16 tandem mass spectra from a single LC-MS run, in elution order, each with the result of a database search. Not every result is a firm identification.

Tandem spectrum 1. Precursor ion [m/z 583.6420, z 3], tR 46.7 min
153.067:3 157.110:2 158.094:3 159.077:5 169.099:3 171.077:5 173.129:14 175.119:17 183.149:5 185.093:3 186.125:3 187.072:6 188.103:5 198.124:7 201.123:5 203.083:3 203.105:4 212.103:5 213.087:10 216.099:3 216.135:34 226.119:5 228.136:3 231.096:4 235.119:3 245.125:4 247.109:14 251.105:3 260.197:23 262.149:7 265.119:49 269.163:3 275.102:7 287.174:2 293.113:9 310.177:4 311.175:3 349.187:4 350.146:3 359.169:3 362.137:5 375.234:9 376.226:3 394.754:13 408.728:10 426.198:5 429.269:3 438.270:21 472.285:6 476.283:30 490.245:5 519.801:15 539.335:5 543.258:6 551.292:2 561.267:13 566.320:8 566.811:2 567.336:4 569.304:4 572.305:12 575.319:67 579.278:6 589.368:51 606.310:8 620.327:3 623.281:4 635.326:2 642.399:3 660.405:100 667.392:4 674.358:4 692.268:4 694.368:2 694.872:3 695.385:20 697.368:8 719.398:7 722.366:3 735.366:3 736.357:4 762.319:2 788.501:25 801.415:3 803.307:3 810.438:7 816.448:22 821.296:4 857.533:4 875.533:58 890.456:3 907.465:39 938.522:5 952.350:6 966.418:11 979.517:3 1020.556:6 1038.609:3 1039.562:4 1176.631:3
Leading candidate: DSRPLQLQTHPNVDK with an M+1 precursor (40%)
Assigned peaks:
572.305 y5
695.385 y12++
359.169 b3
569.304 b5
697.368 b6
349.187 b6++
810.438 b7
938.522 b8
1039.562 b9
1176.631 b10
694.368 b12++
801.415 b14++
551.292 b5-H2O
735.366 b13-NH3++
694.872 b12++ M+1

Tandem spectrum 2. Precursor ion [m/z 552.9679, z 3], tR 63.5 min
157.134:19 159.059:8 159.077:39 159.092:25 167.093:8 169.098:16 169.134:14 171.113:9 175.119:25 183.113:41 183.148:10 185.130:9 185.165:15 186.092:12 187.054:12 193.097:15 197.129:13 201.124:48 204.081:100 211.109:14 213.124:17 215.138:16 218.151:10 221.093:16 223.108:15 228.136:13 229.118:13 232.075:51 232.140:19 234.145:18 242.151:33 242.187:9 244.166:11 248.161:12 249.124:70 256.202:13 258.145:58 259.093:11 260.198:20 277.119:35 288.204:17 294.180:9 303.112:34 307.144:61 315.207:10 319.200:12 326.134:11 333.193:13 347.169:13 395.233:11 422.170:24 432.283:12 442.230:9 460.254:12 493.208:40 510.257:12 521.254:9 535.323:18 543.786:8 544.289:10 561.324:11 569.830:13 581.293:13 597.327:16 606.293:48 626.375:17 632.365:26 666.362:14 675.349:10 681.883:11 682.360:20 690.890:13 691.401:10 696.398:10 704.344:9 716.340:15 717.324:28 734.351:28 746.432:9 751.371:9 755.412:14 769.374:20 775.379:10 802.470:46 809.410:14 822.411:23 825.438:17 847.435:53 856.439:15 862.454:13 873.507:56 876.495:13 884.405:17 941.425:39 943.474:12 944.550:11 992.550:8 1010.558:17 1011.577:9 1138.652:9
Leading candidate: FEEIKK(cam)EVSSYIK (40%)
Assigned peaks:
260.198 y2
597.327 y5
696.398 y6
825.438 y7
1010.558 y8
1138.652 y9
569.830 y9++
626.375 y10++
690.890 y11++
755.412 y12++
277.119 b2
242.187 y2-H2O
992.550 y8-H2O
561.324 y9-NH3++
681.883 y11-H2O++
249.124 a2

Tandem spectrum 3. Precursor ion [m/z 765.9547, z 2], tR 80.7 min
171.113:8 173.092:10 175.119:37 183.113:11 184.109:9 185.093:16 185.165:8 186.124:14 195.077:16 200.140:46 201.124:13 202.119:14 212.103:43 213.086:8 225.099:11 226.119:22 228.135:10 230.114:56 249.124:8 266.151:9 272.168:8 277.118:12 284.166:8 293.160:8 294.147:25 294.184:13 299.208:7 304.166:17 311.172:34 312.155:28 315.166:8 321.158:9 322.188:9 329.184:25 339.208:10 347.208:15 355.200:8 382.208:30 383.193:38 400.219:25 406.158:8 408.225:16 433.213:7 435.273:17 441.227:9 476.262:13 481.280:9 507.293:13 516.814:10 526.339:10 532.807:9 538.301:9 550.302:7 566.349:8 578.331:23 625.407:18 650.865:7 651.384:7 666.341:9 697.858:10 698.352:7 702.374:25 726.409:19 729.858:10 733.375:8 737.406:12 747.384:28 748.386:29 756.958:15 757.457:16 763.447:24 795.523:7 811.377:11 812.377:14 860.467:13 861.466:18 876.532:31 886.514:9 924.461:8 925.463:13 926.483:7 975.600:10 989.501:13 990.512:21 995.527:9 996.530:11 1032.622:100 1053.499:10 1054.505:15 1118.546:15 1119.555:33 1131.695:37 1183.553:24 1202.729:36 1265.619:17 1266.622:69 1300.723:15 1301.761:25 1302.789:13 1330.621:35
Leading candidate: QTVAVGVIK(cam)AVNFK (90%)
Assigned peaks:
294.184 y2
408.225 y3
507.293 y4
578.331 y5
763.447 y6
876.532 y7
975.600 y8
1032.622 y9
516.814 y9++
1131.695 y10
566.349 y10++
1202.729 y11
230.114 b2
329.184 b3
400.219 b4
212.103 b2-H2O
213.086 b2-NH3
311.172 b3-H2O
312.155 b3-NH3
382.208 b4-H2O
383.193 b4-NH3
481.280 b5-H2O
538.301 b6-H2O
202.119 a2
228.135 internal AVG

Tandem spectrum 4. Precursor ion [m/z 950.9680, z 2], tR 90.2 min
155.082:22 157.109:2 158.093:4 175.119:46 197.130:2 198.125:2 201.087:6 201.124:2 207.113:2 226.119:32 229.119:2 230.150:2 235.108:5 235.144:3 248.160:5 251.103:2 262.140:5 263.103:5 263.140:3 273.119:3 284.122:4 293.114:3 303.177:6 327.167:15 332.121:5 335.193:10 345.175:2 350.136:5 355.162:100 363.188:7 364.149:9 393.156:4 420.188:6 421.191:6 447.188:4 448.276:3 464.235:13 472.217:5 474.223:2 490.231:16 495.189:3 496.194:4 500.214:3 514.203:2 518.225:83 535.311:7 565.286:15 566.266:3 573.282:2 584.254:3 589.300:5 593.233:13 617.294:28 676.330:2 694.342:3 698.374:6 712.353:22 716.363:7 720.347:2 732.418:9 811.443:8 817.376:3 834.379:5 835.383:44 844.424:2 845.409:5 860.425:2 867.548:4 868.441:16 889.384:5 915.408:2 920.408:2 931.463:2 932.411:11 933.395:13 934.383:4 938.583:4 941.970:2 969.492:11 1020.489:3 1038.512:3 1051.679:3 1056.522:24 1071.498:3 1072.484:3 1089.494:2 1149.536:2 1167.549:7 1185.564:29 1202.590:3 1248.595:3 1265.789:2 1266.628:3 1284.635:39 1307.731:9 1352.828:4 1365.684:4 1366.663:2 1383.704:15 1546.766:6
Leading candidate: (+26)-AGAEYVVESTGVFTTTDK (90%)
Assigned peaks:
262.140 y2
363.188 y3
464.235 y4
565.286 y5
712.353 y6
868.441 y8
969.492 y9
1056.522 y10
1185.564 y11
1284.635 y12
1383.704 y13
1546.766 y14
155.082 b2
226.119 b3
355.162 b4
518.225 b5
617.294 b6
716.363 b7
845.409 b8
345.175 y3-H2O
694.342 y6-H2O
1038.512 y10-H2O
1167.549 y11-H2O
1266.628 y12-H2O
1365.684 y13-H2O
500.214 b5-H2O
198.125 a3
327.167 a4
490.231 a5
589.300 a6
201.087 internal AE
201.124 internal VE-CO
229.119 internal VE
235.144 internal YV-CO
263.140 internal YV
293.114 internal EY
364.149 internal AEY

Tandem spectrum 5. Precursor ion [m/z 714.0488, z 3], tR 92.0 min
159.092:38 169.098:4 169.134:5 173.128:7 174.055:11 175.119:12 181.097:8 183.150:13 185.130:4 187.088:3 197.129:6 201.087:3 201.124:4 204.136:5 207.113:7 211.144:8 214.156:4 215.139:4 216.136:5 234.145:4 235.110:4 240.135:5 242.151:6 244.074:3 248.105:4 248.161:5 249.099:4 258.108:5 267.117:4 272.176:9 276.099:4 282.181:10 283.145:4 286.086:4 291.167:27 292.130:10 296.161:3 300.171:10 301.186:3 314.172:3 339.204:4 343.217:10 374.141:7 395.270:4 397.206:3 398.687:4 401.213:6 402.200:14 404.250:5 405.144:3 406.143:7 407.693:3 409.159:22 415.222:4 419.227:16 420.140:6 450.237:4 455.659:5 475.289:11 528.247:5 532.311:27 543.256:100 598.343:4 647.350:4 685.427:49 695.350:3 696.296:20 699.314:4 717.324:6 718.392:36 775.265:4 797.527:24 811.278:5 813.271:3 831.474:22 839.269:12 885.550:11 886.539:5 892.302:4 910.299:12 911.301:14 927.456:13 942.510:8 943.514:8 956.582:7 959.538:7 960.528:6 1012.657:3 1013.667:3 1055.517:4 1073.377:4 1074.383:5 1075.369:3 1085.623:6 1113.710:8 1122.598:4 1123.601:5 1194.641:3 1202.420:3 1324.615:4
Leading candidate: GW(diox)EKPSPIQEASIPIALSGK (90%)
Assigned peaks:
204.136 y2
291.167 y3
404.250 y4
475.289 y5
685.427 y7
343.217 y7++
885.550 y9
956.582 y10
1085.623 y11
276.099 b2
405.144 b3
717.324 b6
407.693 b7++
927.456 b8
1055.517 b9
598.343 y12-H2O++
699.314 b6-H2O
398.687 b7-H2O++
1324.615 b12-H2O
248.105 a2
282.181 internal PIA
339.204 internal PIQ
395.270 internal IPIA
159.092 immonium W

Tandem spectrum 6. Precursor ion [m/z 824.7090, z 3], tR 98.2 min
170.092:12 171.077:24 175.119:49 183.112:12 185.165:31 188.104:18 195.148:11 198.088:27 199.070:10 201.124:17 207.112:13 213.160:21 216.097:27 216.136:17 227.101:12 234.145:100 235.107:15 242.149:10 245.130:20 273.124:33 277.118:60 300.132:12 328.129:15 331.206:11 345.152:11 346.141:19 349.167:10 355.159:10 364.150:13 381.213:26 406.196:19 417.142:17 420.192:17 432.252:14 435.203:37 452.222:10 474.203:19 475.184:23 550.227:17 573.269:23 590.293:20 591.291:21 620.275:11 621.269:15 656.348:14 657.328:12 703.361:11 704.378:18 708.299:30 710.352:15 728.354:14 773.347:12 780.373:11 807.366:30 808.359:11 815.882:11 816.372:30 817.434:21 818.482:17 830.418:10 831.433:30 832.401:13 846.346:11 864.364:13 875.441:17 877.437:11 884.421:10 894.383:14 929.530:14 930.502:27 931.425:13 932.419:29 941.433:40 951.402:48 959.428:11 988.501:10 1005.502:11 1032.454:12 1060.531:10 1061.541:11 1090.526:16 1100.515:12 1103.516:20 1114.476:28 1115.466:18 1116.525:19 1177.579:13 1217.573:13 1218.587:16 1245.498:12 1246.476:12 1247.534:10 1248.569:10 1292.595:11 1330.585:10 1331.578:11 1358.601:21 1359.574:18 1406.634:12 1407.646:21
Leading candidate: LVESPC(cam)C(cam)IVTAQYGWSAN(deam)MER (99%)
Assigned peaks:
175.119 y1
435.203 y3
550.227 y4
621.269 y5
708.299 y6
894.383 y7
951.402 y8
1114.476 y9
213.160 b2
846.346 b7
959.428 b8
346.141 y6-NH3++
195.148 b2-H2O
941.433 b8-H2O
185.165 a2
420.192 internal AQYG

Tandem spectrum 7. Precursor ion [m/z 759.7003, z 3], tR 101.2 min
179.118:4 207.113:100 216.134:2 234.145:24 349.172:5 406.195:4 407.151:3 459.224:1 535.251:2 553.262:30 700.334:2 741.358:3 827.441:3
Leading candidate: (+26)-FGLDSTAVGDEGGFAPNIQNNK (35%)
Assigned peaks:
827.441 y7
459.224 b4
700.334 b7-H2O

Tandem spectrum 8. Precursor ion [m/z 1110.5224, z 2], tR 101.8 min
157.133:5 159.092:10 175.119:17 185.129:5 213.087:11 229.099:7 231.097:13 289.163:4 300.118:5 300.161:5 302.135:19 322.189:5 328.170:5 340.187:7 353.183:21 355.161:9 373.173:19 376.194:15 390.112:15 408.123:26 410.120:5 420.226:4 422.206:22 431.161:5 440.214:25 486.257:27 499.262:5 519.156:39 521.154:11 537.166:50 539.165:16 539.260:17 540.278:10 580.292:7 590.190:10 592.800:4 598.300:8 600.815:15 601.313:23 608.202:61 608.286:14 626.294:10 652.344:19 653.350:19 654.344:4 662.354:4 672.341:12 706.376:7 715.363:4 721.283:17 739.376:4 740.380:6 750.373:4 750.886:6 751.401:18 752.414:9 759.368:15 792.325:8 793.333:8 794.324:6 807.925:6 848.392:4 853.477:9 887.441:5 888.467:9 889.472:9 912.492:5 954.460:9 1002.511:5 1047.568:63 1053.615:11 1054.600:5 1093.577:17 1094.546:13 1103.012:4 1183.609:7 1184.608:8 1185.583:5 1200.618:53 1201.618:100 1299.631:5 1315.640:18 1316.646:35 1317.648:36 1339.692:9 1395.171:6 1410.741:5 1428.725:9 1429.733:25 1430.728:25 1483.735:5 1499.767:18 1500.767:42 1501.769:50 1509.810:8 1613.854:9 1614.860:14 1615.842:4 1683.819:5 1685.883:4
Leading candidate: C(pyrocam)YTEAIALDPTNHVLYSNR (70%)
Assigned peaks:
175.119 y1
289.163 y2
376.194 y3
539.260 y4
652.344 y5
751.401 y6
888.467 y7
1002.511 y8
1200.618 y10
600.815 y10++
1315.640 y11
1428.725 y12
1499.767 y13
750.373 y13++
408.123 b3
537.166 b4
608.202 b5
721.283 b6
792.325 b7
390.112 b3-H2O
519.156 b4-H2O
590.190 b5-H2O
302.135 internal TEA
793.333 b7 M+1
889.472 y7 M+1

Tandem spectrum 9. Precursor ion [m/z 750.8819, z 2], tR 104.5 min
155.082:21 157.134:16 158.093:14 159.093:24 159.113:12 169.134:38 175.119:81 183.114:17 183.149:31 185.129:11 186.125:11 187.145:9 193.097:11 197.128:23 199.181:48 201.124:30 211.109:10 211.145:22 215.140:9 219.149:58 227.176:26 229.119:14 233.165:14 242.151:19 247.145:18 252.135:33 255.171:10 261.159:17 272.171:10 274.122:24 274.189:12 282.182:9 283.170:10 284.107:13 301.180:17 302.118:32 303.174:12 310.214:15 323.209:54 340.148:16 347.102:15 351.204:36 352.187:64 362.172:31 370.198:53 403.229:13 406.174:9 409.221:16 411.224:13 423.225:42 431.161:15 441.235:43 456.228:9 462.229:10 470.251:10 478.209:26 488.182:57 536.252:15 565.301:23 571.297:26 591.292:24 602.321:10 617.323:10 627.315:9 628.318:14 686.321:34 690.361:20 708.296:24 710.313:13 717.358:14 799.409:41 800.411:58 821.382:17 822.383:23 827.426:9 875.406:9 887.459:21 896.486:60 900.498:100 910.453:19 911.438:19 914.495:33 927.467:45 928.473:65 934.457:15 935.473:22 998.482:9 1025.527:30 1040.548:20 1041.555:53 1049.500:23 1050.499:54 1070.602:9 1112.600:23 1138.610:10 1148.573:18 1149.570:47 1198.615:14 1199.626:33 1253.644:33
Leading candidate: (ac)-VC(cam)EGIPIVLC(cam)GNK (90%)
Assigned peaks:
261.159 y2
478.209 y4
591.292 y5
690.361 y6
900.498 y8
1070.602 y10
302.118 b2
431.161 b3
488.182 b4
284.107 b2-H2O
274.122 a2

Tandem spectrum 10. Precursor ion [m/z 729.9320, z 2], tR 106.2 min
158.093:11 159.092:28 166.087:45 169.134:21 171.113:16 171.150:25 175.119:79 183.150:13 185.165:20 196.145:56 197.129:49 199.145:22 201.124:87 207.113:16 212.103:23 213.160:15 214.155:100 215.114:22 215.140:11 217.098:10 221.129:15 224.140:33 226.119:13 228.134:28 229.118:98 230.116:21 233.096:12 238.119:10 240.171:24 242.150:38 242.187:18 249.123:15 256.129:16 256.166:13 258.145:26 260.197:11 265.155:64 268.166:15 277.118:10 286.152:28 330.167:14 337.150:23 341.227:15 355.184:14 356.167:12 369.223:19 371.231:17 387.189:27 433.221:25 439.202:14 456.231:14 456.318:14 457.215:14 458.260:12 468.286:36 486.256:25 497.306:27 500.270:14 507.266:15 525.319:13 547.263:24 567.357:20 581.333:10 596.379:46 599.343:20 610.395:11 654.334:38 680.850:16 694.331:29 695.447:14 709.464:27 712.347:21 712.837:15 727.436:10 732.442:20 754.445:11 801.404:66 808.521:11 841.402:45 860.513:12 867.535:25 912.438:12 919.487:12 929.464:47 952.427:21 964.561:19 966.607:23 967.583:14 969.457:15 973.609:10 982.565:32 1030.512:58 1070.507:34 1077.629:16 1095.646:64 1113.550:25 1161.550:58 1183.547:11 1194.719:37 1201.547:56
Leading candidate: VETGVLKPGTIVVF (99%)
Assigned peaks:
166.087 y1
265.155 y2
973.609 y9
229.118 b2
330.167 b3
387.189 b4
486.256 b5
599.343 b6
727.436 b7
982.565 b10
1095.646 b11
1194.719 b12
581.333 b6-H2O
1077.629 b11-H2O
201.124 a2
458.260 a5
238.119 internal PGT-H2O
256.129 internal PGT
258.145 internal TGV
371.231 internal TGVL

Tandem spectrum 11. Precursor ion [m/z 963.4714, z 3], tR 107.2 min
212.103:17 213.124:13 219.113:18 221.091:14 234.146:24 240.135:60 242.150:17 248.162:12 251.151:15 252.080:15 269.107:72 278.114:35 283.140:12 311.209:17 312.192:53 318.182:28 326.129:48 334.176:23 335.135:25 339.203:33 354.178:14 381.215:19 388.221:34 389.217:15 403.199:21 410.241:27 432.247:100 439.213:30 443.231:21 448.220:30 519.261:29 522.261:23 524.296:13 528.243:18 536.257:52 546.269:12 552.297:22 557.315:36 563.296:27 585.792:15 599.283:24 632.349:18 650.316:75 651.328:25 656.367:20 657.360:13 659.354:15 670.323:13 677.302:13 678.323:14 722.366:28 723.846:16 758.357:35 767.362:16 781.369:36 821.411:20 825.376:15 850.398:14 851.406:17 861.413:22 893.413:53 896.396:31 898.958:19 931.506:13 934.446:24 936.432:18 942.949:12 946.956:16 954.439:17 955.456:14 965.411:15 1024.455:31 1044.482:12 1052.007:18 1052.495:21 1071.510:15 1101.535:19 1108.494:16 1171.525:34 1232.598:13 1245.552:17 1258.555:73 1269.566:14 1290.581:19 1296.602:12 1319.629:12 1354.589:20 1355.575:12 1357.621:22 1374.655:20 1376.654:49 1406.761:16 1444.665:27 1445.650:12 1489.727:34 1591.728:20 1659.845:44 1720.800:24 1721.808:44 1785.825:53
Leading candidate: IGYNPAAVAFVPISGWHGDN(deam)M(ox)LEPSTK (90%)
Assigned peaks:
248.162 y2
432.247 y4
821.411 y7
936.432 y8
1108.494 y10
1245.552 y11
1785.825 y16
893.413 y16++
942.949 y17++
1052.007 y19++
1101.535 y20++
334.176 b3
448.220 b4
656.367 y6-H2O
861.413 y16-CH4SO++
934.446 y17-NH3++
528.243 b5-NH3
599.283 b6-NH3
670.323 b7-NH3

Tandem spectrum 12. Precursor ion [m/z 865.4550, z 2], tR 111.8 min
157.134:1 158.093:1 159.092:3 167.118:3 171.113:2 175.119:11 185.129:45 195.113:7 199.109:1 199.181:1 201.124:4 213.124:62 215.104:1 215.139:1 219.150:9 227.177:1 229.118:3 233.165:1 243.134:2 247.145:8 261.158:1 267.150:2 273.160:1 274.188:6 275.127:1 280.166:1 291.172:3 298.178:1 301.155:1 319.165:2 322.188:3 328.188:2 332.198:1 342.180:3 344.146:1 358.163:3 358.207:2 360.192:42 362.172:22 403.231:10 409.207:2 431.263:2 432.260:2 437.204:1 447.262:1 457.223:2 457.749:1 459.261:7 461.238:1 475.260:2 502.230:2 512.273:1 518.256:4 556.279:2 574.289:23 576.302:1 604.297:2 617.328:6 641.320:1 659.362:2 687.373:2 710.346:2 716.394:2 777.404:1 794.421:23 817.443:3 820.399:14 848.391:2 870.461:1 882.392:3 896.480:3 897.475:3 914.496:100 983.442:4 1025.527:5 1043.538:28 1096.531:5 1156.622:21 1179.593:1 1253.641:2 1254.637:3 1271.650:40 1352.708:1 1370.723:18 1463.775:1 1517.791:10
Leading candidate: (fo)-ALFVDLEPTVVDEVR (85%)
Assigned peaks:
175.119 y1
274.188 y2
403.231 y3
518.256 y4
617.328 y5
716.394 y6
817.443 y7
914.496 y8
457.749 y8++
1043.538 y9
1156.622 y10
1271.650 y11
1370.723 y12
1517.791 y13
213.124 b2
360.192 b3
459.261 b4
574.289 b5
687.373 b6
158.093 y1-NH3
896.480 y8-H2O
897.475 y8-NH3
1025.527 y9-H2O
1253.641 y11-H2O
1352.708 y12-H2O
195.113 b2-H2O
342.180 b3-H2O
556.279 b5-H2O
185.129 a2
332.198 a3
431.263 a4
171.113 internal PT-CO
199.109 internal PT
201.124 internal TV
215.104 internal VD
215.139 internal LE-CO
219.150 internal FV-CO
229.118 internal DL
233.165 internal LF-CO
243.134 internal LE
247.145 internal FV
261.158 internal LF
280.166 internal PTV-H2O
298.178 internal PTV
328.188 internal VDL
344.146 internal VDE
358.163 internal DLE
362.172 internal FVD
512.273 internal PTVVD
641.320 internal PTVVDE
1254.637 y11-H2O M+1

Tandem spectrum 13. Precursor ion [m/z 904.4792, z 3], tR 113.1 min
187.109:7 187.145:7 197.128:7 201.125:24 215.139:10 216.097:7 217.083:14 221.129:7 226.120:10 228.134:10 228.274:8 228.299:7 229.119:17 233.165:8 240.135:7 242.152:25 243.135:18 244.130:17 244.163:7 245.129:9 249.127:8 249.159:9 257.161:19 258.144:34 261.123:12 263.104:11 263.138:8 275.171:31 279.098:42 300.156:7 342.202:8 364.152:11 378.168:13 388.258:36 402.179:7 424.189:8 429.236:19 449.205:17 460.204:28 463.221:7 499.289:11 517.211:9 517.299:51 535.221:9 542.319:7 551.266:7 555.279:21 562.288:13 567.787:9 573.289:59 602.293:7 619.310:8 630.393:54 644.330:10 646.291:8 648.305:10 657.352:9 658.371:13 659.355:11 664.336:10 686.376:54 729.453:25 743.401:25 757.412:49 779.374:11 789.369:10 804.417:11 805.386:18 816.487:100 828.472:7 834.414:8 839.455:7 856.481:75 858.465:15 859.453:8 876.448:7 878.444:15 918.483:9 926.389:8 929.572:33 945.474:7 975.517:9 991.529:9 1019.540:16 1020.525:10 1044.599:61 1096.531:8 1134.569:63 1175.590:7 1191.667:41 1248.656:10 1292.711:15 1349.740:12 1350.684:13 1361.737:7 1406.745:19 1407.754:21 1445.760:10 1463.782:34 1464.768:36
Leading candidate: TDDKIIAVYDLGGGTFDISVLEIQK with an M+1 precursor (99%)
Assigned peaks:
275.171 y2
388.258 y3
517.299 y4
630.393 y5
729.453 y6
816.487 y7
929.572 y8
1044.599 y9
1191.667 y10
1292.711 y11
1349.740 y12
1406.745 y13
1463.782 y14
217.083 b2
460.204 b4
573.289 b5
686.376 b6
757.412 b7
856.481 b8
1019.540 b9
1134.569 b10
567.787 b10++
257.161 y2-H2O
258.144 y2-NH3
499.289 y4-H2O
1445.760 y14-H2O
555.279 b5-H2O
839.455 b8-NH3
644.330 b12-NH3++
187.109 internal SV
201.125 internal IS
215.139 internal LE-CO
216.097 internal GGT
221.129 internal TF-CO
228.134 internal LGG
229.119 internal DL
242.152 internal IQ
243.135 internal LE
244.130 internal DK
249.127 internal TF
263.104 internal FD
263.138 internal VY
279.098 internal YD
342.202 internal VLE
364.152 internal TFD
378.168 internal VYD
429.236 internal SVLE
449.205 internal AVYD
463.221 internal FDIS
1407.754 y13 M+1

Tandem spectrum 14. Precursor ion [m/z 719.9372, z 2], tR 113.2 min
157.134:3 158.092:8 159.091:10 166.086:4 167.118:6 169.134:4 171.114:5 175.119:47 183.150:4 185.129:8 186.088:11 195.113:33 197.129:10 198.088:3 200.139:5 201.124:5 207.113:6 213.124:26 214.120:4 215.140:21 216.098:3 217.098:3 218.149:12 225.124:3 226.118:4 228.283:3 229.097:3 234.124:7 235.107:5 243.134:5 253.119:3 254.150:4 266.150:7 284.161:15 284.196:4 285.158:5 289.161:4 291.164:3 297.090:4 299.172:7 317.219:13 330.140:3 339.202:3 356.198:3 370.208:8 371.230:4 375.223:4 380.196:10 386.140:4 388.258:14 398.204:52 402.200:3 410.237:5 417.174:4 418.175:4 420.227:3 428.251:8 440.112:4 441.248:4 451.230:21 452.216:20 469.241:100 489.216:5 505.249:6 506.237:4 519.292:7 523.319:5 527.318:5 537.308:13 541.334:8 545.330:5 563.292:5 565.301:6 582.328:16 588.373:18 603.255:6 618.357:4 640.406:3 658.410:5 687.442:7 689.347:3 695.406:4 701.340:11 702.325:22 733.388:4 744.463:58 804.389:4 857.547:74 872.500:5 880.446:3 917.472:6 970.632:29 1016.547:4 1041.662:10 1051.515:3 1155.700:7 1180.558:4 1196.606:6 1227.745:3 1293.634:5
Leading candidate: (ac)-LGANAILGVSLAVAK (80%)
Assigned peaks:
218.149 y2
317.219 y3
388.258 y4
588.373 y6
687.442 y7
744.463 y8
857.547 y9
970.632 y10
1041.662 y11
1155.700 y12
213.124 b2
284.161 b3
398.204 b4
469.241 b5
582.328 b6
695.406 b7
200.139 y2-H2O
201.124 y2-NH3
371.230 y4-NH3
195.113 b2-H2O
266.150 b3-H2O
380.196 b4-H2O
451.230 b5-H2O
452.216 b5-NH3
565.301 b6-NH3
185.129 a2
370.208 a4
441.248 a5
158.092 internal AN-CO
171.114 internal LG
186.088 internal AN
284.196 internal ILG
299.172 internal NAI

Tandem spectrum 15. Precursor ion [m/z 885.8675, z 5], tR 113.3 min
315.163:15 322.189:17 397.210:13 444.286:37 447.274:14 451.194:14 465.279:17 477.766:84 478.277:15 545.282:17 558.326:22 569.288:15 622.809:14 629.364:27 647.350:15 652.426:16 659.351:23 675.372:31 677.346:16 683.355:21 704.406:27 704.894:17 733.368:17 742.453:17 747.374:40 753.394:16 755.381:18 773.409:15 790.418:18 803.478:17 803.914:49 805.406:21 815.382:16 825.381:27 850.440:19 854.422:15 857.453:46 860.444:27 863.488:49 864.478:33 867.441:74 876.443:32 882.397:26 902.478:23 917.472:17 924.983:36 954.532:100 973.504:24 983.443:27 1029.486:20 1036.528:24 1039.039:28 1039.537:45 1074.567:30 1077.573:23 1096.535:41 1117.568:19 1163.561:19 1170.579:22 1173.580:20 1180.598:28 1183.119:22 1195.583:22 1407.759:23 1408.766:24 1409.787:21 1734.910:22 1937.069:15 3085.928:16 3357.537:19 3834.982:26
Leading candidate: HLLTPDNKAPYDQLIEIDLSTLEPHVNGPFTPDLANPISK with an M+2 precursor (80%); HLLTPDNKAPYDQLIEIDLSTLEPHVN(deam)GPFTPDLANPISK with an M+1 precursor (10%)
Assigned peaks (first sequence):
444.286 y4
558.326 y5
629.364 y6
742.453 y7
954.532 y9
477.766 y9++
902.478 y17++
1117.568 y21++
465.279 b4
683.355 b12++
747.374 b13++
803.914 b14++
860.444 b15++
924.983 b16++
1039.039 b18++
1074.567 b29+++
447.274 b4-H2O
659.351 b6-H2O
773.409 b7-H2O
973.504 b9-NH3
1180.598 b21-H2O++
397.210 internal PDLA
1039.537 b18++ M+1

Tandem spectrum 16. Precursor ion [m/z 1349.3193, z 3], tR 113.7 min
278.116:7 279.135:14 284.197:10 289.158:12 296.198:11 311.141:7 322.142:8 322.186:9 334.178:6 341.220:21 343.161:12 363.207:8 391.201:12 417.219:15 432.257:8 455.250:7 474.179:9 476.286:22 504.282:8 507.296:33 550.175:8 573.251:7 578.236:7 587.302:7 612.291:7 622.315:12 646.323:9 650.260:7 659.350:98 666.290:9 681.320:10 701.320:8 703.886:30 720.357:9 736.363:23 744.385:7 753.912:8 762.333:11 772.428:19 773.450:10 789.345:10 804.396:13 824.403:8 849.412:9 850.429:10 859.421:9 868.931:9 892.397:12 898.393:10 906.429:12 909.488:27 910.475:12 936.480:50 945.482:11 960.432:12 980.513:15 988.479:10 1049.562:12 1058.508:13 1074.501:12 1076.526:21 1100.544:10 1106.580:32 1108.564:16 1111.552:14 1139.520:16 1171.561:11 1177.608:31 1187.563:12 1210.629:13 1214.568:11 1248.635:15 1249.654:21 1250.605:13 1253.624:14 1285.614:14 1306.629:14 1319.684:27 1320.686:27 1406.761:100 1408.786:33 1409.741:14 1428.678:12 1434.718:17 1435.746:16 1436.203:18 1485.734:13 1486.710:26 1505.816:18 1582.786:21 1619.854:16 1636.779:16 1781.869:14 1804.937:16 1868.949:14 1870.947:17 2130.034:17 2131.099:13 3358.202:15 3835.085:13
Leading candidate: GILGYTEDQVVSSDFIGDSH(cam)SSIFDAAAGISLNDNFVK (30%); GILGYTEDQVVSSD(cam)FIGDSHSSIFDAAAGISLNDNFVK (5%)
Assigned peaks (first sequence):
507.296 y4
622.315 y5
736.363 y6
936.480 y8
1049.562 y9
1106.580 y10
1177.608 y11
1248.635 y12
1319.684 y13
1434.718 y14
1868.949 y18
1436.203 y27++
1485.734 y28++
284.197 b3
341.220 b4
504.282 b5
849.412 b8
1076.526 b10
1781.869 b17
1306.629 b24++
960.432 b9-NH3
1058.508 b10-H2O
476.286 a5
322.142 internal GYT
334.178 internal LGY
343.161 internal DQV
1320.686 y13 M+1

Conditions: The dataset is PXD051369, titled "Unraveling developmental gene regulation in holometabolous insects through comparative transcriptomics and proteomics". The sample comes from Bombyx mori. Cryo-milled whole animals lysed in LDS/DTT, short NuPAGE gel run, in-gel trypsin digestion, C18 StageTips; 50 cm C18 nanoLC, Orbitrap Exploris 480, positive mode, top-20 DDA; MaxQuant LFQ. Sample conditions: material: whole animal; time: egg, freshly laid (white); stage: egg. For digestion, trypsin was used. Instrument = Orbitrap Exploris 480; fragmentation = HCD.